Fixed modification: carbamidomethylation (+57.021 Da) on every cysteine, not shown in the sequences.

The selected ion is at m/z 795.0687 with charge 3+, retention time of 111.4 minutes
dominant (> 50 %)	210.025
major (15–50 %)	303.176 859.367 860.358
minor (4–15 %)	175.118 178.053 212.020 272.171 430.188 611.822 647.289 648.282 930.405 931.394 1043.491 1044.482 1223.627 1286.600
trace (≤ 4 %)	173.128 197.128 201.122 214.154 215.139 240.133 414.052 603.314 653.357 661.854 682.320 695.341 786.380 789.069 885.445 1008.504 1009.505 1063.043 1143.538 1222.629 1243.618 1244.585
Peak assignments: no assignments
Peptide: no peptide assigned
Measured neutral mass: 2382.184 Da

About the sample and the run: The study's record names Homo sapiens and Mus musculus. The digesting enzyme was trypsin. Acquisition instrument: Q Exactive.